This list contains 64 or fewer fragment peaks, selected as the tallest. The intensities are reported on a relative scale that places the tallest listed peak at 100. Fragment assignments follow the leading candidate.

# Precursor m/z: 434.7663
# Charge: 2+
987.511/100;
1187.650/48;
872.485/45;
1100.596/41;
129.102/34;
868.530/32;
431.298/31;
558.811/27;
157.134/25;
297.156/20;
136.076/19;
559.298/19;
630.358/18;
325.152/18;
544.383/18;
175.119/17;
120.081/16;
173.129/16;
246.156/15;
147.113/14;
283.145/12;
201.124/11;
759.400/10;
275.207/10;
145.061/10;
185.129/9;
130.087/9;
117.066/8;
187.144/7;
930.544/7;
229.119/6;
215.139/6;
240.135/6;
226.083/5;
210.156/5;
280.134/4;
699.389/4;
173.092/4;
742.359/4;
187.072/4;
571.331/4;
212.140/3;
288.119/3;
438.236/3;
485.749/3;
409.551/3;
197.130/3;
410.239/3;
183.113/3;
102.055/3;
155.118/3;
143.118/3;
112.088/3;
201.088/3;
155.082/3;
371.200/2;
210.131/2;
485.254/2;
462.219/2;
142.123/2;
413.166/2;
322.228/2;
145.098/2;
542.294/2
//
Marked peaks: 147.113 -> y1; 275.207 -> y2; 431.298 -> y4; 544.383 -> y5; 322.228 -> y6++; 226.083 -> b2; 325.152 -> b3; 438.236 -> b4; 129.102 -> y1-H2O; 130.087 -> y1-NH3; 297.156 -> a3; 410.239 -> a4; 868.530 -> parent
Candidate: (pyro)-QNVLGVKK
Match probability: 99%
PTMs: cyclisation to pyroglutamate on the N-terminus
Chemical formula: C39H69N11O11
Theoretical neutral mass: 867.5178 Da
Intensity explained: 25%
Protein's organism: Bacillus subtilis
Precursor neutral mass: 867.518 Da
Order not fixed by the main ion series: Q1-N2, G5-V6

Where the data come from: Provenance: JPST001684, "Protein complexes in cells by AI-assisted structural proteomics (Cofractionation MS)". The biological source of the sample is Bacillus subtilis subsp. subtilis str. 168. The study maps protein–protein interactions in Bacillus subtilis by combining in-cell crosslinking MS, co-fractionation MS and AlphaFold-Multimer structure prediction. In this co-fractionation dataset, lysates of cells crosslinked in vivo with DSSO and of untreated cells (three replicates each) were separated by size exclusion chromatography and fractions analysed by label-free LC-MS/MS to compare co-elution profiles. Recorded for this sample: strain: 168. Protease used: trypsin. Data acquired on Q Exactive.